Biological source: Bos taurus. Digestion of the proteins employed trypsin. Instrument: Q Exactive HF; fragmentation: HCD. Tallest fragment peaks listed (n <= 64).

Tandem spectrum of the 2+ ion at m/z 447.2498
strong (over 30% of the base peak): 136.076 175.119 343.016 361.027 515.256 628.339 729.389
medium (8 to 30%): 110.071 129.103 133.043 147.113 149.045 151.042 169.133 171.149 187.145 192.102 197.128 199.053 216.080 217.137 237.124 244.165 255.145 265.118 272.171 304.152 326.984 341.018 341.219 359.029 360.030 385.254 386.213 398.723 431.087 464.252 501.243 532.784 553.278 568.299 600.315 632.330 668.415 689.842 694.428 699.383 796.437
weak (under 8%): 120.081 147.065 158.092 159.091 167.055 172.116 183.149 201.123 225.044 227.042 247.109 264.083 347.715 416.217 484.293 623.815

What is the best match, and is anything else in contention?
PPVVC(cam)PPK, probability 0.99

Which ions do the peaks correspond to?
{"y1-H2O": 129.103, "imm C(cam)": 133.043, "y1": 147.113, "y2": 244.165, "y3": 341.219, "y7 2+": 398.723, "y4": 501.243, "b5": 553.278, "y5": 600.315, "b6-H2O": 632.330, "y6": 699.383, "y7": 796.437}

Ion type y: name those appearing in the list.
y1, y2, y3, y4, y5, y6 and y7.